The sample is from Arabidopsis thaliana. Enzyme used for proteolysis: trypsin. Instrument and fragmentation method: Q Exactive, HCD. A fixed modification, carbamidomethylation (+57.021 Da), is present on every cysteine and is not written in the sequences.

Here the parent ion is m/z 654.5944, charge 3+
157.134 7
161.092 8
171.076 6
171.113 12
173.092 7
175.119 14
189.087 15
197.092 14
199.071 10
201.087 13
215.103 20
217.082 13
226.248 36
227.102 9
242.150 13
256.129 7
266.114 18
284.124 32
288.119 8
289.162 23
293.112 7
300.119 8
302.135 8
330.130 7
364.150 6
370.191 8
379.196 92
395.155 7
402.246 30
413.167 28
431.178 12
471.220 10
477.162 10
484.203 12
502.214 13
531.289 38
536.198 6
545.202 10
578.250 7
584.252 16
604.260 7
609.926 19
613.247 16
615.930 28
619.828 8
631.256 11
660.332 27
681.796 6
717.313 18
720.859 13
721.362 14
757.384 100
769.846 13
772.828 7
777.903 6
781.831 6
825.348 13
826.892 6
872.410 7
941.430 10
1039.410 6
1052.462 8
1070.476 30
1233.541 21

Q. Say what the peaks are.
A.
- y1 +R, 175.119
- y2 +N, 289.162
- y3 +L, 402.246
- y4 +E, 531.289
- y5 +E, 660.332
- y6 +P, 757.384
- y6(2+), 379.196
- y7 +D, 872.410
- y8 +S(ph), 1039.410
- b2 +(ac)-AT, 215.103
- b3 +S, 302.135
- b4 +E, 431.178
- b5 +A, 502.214
- b6 +E, 631.256
- y6-18(2+), 370.191
- y8-98, 941.430
- y8-98(2+), 471.220
- y9-98, 1070.476
- y10-98, 1233.541
- y11-98(2+), 681.796
- y12-98(2+), 717.313
- y13-98(2+), 781.831
- y14-98(2+), 825.348
- b2-18, 197.092
- b3-18, 284.124
- b4-18, 413.167
- b5-18, 484.203
- b6-18, 613.247
- int. TS-28, 161.092
- int. TS-18, 171.076
- int. EA-28, 173.092
- int. TS, 189.087
- int. SE-18, 199.071
- int. EA, 201.087
- int. SE, 217.082
- int. PE, 227.102
- int. SEA, 288.119
- int. EY, 293.112
- int. EAE, 330.130
- int. AEY, 364.150

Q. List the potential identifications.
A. (ac)-ATSEAEYES(ph)DPEELNR - 99%

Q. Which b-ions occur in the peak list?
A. b2, b3, b4, b5 and b6.

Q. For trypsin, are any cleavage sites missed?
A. No missed sites.

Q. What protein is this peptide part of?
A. Btz domain-containing protein (C24_LOCUS1577, A0A5S9UHV7), residues 2 to 17; number of other genes with the same peptide: 6.

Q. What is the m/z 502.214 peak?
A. It is b5 at m/z 502.214: the first 5 residues (ATSEA), charge 1+.